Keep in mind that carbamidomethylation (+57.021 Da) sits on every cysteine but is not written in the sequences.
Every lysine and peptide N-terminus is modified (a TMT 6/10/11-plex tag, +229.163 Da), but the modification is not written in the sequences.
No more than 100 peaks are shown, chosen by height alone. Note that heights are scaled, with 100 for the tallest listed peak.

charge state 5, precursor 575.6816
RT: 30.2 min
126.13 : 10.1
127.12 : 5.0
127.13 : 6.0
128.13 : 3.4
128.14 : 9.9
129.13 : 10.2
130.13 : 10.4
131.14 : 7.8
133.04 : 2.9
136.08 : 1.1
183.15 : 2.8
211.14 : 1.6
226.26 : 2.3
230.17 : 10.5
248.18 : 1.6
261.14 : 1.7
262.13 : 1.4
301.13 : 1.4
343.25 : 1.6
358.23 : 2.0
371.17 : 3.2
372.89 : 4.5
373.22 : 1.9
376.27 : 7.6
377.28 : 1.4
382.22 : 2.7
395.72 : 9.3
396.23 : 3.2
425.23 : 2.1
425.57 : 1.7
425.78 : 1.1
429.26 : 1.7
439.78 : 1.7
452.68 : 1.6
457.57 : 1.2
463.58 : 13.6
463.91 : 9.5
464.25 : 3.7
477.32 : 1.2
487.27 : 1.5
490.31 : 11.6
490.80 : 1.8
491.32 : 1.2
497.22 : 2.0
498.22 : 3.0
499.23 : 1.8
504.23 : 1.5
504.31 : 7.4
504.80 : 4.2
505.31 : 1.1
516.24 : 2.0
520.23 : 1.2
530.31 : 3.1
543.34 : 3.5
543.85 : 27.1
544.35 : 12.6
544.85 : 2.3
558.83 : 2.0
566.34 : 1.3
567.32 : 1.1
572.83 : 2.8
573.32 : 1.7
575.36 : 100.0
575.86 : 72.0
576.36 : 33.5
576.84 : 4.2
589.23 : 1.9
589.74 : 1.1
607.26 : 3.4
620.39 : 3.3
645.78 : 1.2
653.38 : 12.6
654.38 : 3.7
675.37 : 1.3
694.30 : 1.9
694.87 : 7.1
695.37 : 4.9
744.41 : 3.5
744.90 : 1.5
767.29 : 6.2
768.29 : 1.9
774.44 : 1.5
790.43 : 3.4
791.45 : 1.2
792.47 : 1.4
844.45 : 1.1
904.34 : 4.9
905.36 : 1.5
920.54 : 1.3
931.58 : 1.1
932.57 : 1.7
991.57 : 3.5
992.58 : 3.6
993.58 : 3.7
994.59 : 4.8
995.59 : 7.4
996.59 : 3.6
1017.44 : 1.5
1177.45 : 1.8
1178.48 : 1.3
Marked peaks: 520.23 (y5), 607.26 (y6), 767.29 (y7), 904.34 (y8), 452.68 (y8^2), 1017.44 (y9), 1177.45 (y10), 589.23 (y10^2), 645.78 (y11^2), 694.30 (y12^2), 439.78 (b3^2), 572.83 (b5^2), 382.22 (b5^3), 425.23 (b6^3), 694.87 (b7^2), 463.58 (b7^3), 744.41 (b8^2), 371.17 (internal PIC), 133.04 (Imm-C(cam)), 136.08 (Imm-Y), 230.17 (cleaved tag), 126.13 (reporter), 127.12 (reporter), 127.13 (reporter), 128.13 (reporter), 128.14 (reporter), 129.13 (reporter), 130.13 (reporter), 131.14 (reporter), 425.57 (b6^3 M+1), 463.91 (b7^3 M+1), 464.25 (b7^3 M+2), 573.32 (b5^2 M+1), 589.74 (y10^2 M+1), 695.37 (b7^2 M+1), 768.29 (y7 M+1)
Sequences that fit:
#1 KYQEHEDVPICIHCSAGCGR, 99%
Molecular formula: C115[13C]8H194N34[15N]2O37S3
Theoretical neutral mass: 2873.3777 Da
Intensity explained: 28%
Backbone bonds with an ion: 12 of 19
Protein match: Tyrosine-protein phosphatase non-receptor type 12 (PTPN12, Q05209)

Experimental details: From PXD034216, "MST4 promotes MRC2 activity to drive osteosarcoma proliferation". The sample is from Homo sapiens. The sample: strain: SaOS-2; material: osteosarcoma cells; tmt mix: MST4 overexpression and empty vector control, three replicates each. enzyme=trypsin. How were the spectra acquired? On Orbitrap Fusion, using HCD.